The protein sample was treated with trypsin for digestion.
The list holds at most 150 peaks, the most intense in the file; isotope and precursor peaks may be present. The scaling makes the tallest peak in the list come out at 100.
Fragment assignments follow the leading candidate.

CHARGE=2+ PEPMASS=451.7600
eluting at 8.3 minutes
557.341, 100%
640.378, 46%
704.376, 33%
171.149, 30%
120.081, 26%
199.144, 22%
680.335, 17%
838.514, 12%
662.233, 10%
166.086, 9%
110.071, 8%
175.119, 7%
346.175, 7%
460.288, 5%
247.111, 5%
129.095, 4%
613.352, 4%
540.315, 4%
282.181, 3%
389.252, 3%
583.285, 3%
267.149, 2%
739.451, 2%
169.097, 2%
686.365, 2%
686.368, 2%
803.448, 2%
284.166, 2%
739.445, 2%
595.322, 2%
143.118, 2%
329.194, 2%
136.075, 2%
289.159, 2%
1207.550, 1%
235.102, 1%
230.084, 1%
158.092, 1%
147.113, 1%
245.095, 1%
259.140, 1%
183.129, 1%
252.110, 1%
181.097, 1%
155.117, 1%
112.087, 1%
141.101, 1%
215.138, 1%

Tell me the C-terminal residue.
R = arginine.

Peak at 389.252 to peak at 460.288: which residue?
The gap is 71.036, which matches alanine (A), residue mass 71.037.

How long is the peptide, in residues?
8 residues in total.

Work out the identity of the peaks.
112.09 = R-NH3 immonium | 141.10 = int(PA-CO) | 158.09 = y1-NH3+ | 169.10 = int(PA) | 171.15 = a2+ | 175.12 = y1+ | 199.14 = b2+ | 215.14 = int(LT) | 245.10 = int(M(ox)P) | 247.11 = int(VM(ox)) | 259.14 = y2-NH3+ | 282.18 = b3-CH4SO+ | 389.25 = y3+ | 460.29 = y4+ | 540.32 = y5-NH3+ | 557.34 = y5+ | 640.38 = y6-CH4SO+ | 686.37 = y6-H2O+ | 704.38 = y6+ | 739.45 = y7-CH4SO+ | 803.45 = y7+

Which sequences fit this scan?
VVM(ox)PALTR, 99%

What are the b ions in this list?
b2.

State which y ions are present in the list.
y1, y3, y4, y5, y6 and y7.